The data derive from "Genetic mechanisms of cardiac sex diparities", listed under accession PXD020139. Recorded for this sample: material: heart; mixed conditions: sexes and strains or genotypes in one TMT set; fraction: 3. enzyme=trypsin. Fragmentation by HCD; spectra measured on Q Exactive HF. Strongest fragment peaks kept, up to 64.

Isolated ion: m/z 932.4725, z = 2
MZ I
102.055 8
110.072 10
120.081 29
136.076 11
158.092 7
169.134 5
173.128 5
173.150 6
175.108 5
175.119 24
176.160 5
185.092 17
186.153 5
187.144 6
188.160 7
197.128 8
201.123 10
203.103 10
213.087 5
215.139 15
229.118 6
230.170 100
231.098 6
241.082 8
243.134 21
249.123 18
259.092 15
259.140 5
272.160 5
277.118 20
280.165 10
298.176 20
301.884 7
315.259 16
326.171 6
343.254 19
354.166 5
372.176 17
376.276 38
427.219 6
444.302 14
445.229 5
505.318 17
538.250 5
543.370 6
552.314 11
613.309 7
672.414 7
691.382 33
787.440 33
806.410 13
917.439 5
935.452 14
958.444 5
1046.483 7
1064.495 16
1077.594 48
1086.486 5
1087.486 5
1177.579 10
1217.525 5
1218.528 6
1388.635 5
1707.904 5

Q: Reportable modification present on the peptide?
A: Yes, namely a TMT 6/10/11-plex tag on K14.

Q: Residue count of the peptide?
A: 14 residues in total.

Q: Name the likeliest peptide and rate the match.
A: TTLEELLEEDGEEK(tmt) (near certain)

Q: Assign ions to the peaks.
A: 230.17 -> intact tag, 376.28 -> y1+, 691.38 -> y4+, 298.18 -> b3-H2O+, 185.09 -> b2-H2O+, 505.32 -> y2+, 372.18 -> int. LEE, 1064.50 -> y7+, 935.45 -> y6+, 806.41 -> y5+, 203.10 -> b2+, 1177.58 -> y8+, 102.06 -> E immonium, 1046.48 -> y7-H2O+, 427.22 -> b4-H2O+, 445.23 -> b4+, 175.11 -> a2+, 354.17 -> int. LEE-H2O, 917.44 -> y6-H2O+

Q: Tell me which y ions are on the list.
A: y1, y2, y4, y5, y6, y7 and y8.

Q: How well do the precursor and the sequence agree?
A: theoretical_mz=932.4673; error=+5.6 ppm.

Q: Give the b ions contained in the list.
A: b2 and b4.